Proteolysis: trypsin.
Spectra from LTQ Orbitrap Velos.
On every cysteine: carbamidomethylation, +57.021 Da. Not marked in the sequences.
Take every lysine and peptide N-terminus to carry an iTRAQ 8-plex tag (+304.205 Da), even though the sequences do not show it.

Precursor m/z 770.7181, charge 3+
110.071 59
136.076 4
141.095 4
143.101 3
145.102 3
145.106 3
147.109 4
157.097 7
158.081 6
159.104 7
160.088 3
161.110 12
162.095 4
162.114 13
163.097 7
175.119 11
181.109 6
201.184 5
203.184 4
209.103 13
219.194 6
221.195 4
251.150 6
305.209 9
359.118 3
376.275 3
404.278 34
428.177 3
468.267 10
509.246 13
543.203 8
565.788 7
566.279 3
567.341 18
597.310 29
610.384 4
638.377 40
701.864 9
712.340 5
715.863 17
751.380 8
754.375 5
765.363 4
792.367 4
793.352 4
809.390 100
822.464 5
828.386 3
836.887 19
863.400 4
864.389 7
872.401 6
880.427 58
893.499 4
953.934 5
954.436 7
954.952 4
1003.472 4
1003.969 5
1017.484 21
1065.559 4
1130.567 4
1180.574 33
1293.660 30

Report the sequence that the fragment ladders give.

The neutral mass calculated from the precursor m/z 770.7181 and charge 3+ is 2309.132 Da.

In the y series, reading runs from the C-terminus and begins at water plus a proton (19.018):
y1 175.119: +156.101 = R
y? 468.267: +293.148 = a gap that fits H + R (order open)
y? 597.310: +129.043 = E
y? 712.340: +115.030 = D
y? 809.390: +97.050 = P
y? 880.427: +71.037 = A
y? 1017.484: +137.057 = H
y? 1130.567: +113.083 = L/I
From: last y ion; to: whole peptide (MH+); difference: 1179.57 = residues not identified by this step

b ladder (N-terminus first), start = proton (1.007):
b1 404.278: +403.271 = V with the terminal +304.21
b2 567.341: +163.063 = Y
b3 638.377: +71.036 = A
b5 822.464: +184.087 = a gap that fits P + S (order open)
b6 893.499: +71.035 = A
b8 1065.559: +172.060 = a gap that fits D + G (order open)
b9 1180.574: +115.015 = D
b10 1293.660: +113.086 = L/I

Combined: VYA<184.087>A<172.060>DLHAPDE<293.148>R. These steps give only the mass of each gap. Each L may be isoleucine.

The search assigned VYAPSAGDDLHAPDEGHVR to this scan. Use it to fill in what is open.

The gap of 184.087 is PS, calculated 184.085.
The gap of 172.060 is GD, calculated 172.048.
The gap of 293.148 is GHV, calculated 293.149.
The whole peptide comes to 2309.134 Da, against 2309.132 measured.

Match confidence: confident
Peak annotations: 110.071 = Imm-H | 136.076 = Imm-Y | 175.119 = y1 | 181.109 = internal HA-CO | 209.103 = internal HA | 251.150 = internal LH | 359.118 = internal AGDD | 404.278 = b1 | 428.177 = internal PSAGD | 468.267 = y4 | 509.246 = y9++ | 543.203 = internal PSAGDD | 565.788 = y10++ | 567.341 = b2 | 597.310 = y5 | 610.384 = a3 | 638.377 = b3 | 712.340 = y6 | 715.863 = b11++ | 751.380 = b12++ | 792.367 = y7-NH3 | 809.390 = y7 | 822.464 = b5 | 836.887 = y16++ | 863.400 = y8-NH3 | 872.401 = y17++ | 880.427 = y8 | 893.499 = b6 | 953.934 = y18++ | 954.436 = y18++ 13C | 1017.484 = y9 | 1065.559 = b8 | 1130.567 = y10 | 1180.574 = b9 | 1293.660 = b10